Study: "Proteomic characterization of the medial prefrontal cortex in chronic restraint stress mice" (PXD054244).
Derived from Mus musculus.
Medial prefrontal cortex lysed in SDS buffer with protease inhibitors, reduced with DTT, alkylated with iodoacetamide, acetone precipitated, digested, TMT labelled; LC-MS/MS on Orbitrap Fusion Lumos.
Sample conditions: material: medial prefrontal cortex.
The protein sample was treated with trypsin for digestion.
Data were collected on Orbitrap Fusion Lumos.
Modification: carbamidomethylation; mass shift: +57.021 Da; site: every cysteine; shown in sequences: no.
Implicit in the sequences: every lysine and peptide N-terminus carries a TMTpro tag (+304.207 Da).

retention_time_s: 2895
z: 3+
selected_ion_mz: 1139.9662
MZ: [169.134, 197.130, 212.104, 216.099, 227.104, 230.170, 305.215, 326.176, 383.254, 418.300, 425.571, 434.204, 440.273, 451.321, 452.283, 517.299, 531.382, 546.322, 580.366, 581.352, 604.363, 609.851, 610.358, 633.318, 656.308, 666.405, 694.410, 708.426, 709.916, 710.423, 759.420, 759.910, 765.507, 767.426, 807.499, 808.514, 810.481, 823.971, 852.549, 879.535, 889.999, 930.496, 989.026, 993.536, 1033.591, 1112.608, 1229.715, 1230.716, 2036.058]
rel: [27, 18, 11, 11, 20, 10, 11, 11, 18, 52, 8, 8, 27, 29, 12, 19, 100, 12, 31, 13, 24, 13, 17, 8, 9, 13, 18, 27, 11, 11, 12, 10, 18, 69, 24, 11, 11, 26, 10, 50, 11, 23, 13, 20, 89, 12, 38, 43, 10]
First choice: LIPHNPNAGLSDLMTNPVPVPEVQEK, very high
Modifications: only the fixed ones; Theoretical neutral mass: 3416.8623 Da; Error: +4.2 ppm; Bond coverage: 16 of 25; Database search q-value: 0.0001; Species: Mus musculus; Neutral mass: 3416.877 Da
Peaks accounted for:
- 451.32: y1
- 580.37: y2
- 708.43: y3
- 807.50: y4
- 1033.59: y6
- 517.30: y6^2+
- 1229.72: y8
- 418.30: b1
- 531.38: b2
- 765.51: b4
- 383.25: b4^2+
- 879.54: b5
- 440.27: b5^2+
- 581.35: b8^2+
- 609.85: b9^2+
- 666.41: b10^2+
- 709.92: b11^2+
- 767.43: b12^2+
- 823.97: b13^2+
- 169.13: internal PV-CO
- 197.13: internal PV
- 212.10: internal NP
- 216.10: internal TN
- 227.10: internal PE
- 326.18: internal VPE
- 305.22: tag ion
- 610.36: b9^2+ isotope
- 710.42: b11^2+ isotope
- 1230.72: y8 isotope